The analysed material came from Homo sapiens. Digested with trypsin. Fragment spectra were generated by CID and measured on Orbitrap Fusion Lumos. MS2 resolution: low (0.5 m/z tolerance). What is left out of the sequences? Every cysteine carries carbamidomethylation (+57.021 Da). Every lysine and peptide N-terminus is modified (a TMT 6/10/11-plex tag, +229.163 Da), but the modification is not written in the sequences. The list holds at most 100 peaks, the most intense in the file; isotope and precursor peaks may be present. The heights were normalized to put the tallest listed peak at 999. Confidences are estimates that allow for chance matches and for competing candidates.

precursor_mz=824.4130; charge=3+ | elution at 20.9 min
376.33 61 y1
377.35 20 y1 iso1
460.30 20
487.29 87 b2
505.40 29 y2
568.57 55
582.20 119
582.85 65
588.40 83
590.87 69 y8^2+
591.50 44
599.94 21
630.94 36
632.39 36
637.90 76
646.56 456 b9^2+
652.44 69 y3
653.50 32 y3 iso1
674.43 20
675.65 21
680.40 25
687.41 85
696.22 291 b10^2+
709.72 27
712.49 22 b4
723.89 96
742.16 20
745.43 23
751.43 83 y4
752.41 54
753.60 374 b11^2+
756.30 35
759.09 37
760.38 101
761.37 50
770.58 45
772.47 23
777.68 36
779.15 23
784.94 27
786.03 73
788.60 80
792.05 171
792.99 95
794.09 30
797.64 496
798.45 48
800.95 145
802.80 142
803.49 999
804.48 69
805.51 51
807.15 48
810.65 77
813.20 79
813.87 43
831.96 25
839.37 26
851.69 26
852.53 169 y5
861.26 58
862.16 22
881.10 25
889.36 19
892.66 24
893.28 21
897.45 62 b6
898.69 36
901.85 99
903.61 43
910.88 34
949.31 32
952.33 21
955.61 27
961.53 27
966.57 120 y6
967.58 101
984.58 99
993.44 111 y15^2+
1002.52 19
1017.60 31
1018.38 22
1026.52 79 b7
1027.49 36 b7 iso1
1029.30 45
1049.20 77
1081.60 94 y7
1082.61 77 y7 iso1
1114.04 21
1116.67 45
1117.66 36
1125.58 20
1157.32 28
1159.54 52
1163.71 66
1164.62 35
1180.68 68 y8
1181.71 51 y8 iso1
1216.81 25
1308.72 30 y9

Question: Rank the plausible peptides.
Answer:
1. QEPQGQEHQVDNTVM[Oxidation]EK	0.99